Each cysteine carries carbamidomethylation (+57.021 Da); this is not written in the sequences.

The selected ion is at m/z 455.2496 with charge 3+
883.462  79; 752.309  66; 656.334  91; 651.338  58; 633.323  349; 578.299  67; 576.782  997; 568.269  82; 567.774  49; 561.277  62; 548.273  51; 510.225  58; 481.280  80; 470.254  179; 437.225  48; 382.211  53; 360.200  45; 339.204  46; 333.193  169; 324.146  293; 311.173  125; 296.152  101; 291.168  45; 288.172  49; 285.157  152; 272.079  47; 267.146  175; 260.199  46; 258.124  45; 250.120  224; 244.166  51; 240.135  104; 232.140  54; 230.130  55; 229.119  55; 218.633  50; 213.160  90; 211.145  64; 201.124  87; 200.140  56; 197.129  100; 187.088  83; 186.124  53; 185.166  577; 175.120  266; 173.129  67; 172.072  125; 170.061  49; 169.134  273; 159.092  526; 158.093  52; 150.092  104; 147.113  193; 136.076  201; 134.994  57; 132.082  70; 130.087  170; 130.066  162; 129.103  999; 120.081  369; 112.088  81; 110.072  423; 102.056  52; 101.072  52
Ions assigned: {"y1 +K": 147.113, "y2 +W": 333.193, "y3 +H": 470.254, "y4 +W": 656.334, "y6 +NL": 883.462, "b2 +[Formyl]-QK": 285.157, "b3 +P": 382.211, "b4 +V": 481.280, "y1-H2O": 129.103, "y1-NH3": 130.087, "b2-H2O": 267.146, "b4-H2O++": 232.140, "b5-NH3": 578.299, "int PVN": 311.173, "int WHW": 510.225, "imm(Q)": 101.072, "imm(H)": 110.072, "imm(W)": 159.092}
Best match: [Formyl]-QKPVNLWHWK
ID confidence: tentative
Competing matches: QK[Formyl]PVNLWHWK (tentative)
Same sequence; the site is what is uncertain.
Measured neutral mass: 1362.727 Da

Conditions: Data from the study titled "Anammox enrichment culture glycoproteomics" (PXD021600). Species listed for the study: Candidatus Kuenenia stuttgartensis and Candidatus Brocadia sapporoensis. Sample conditions: material: enrichment culture biomass. The peptides result from digestion with trypsin. Instrument used: Q Exactive. Fragmentation used: HCD.